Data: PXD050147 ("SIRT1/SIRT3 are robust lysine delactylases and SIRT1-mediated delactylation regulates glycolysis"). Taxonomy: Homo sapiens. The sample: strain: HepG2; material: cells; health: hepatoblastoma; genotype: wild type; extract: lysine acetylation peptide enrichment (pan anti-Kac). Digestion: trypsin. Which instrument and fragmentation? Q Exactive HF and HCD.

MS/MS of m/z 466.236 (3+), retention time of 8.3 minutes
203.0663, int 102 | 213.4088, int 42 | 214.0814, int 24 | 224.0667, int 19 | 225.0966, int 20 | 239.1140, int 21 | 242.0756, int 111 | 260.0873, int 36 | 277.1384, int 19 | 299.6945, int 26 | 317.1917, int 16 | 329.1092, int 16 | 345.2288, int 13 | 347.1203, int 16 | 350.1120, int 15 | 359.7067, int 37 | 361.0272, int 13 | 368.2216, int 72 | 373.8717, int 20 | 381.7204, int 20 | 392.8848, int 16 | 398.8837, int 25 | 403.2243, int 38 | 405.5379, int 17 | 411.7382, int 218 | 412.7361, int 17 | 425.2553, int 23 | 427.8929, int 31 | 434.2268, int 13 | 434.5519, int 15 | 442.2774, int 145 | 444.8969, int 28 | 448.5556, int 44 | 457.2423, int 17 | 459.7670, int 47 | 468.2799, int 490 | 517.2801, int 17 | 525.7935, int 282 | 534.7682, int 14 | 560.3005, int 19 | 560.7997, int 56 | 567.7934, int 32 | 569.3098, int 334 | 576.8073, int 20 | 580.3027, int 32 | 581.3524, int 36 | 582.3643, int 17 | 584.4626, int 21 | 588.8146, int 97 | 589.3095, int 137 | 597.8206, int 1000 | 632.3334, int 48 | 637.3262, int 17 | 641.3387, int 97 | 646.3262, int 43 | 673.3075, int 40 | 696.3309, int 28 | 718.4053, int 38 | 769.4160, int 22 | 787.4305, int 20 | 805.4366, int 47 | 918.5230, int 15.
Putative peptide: DSGSDLSHRPK(ac)R
Probability correct: 0.99
Modified residues: acetylation on K11; Formula: C56H93N21O21; Explained intensity: 84%; Observed mass: 1395.686 Da; Order not shown by the fragments: K11-R12
Interpreted peaks: 203.0663 = b2; 225.0966 = int SH; 242.0756 = b3-H2O; 260.0873 = b3; 299.6945 = y4++; 329.1092 = b4-H2O; 345.2288 = y2; 347.1203 = b4; 359.7067 = y5-NH3++; 368.2216 = y5++; 398.8837 = y10+++; 403.2243 = y6-NH3++; 411.7382 = y6++; 425.2553 = y3-NH3; 427.8929 = y11+++; 442.2774 = y3; 459.7670 = y7-NH3++; 468.2799 = y7++; 517.2801 = y8-NH3++; 525.7935 = y8++; 560.3005 = y9-H2O++; 560.7997 = y9-NH3++; 569.3098 = y9++; 581.3524 = y4-NH3; 588.8146 = y10-H2O++; 589.3095 = y10-NH3++; 597.8206 = y10++; 632.3334 = y11-H2O++; 641.3387 = y11++; 718.4053 = y5-NH3; 805.4366 = y6-NH3; 918.5230 = y7-NH3